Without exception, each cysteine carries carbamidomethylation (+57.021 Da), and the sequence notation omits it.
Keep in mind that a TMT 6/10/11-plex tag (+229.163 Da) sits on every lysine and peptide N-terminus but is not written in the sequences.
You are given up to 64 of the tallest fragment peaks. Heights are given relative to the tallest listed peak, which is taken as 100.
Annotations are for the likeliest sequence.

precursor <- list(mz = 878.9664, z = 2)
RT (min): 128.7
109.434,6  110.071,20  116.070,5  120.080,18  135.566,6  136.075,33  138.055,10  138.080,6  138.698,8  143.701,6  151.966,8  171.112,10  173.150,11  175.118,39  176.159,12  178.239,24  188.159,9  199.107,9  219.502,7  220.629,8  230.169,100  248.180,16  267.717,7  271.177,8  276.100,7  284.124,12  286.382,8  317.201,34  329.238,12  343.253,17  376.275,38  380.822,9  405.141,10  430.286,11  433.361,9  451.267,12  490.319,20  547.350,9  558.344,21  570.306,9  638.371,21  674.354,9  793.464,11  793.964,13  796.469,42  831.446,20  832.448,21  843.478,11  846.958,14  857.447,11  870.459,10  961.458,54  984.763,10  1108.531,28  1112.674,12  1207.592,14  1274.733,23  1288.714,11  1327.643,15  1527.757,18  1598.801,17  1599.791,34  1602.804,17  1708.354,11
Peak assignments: 175.118 y1 +R | 451.267 y3 +YL | 796.469 y6 +FVV | 1327.643 y10 | 317.201 b1 +S | 430.286 b2 +L | 558.344 b3 +Q | 961.458 b6 +CQD | 1108.531 b7 +F | 1207.592 b8 +V | 271.177 y2-NH3 | 120.080 imm F | 136.075 imm Y | 230.169 whole tag
Best match: SLQCQDFVVYLR
Probability: 0.99
Monoisotopic mass: 1755.9181 Da; Matched intensity: 40%; Bond coverage: 8 of 11; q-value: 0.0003

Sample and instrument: Sample: Felis catus. Conditions of this sample: material: kidney cortex. Digestion was done with trypsin. Mass spectrometer: Orbitrap Fusion Lumos.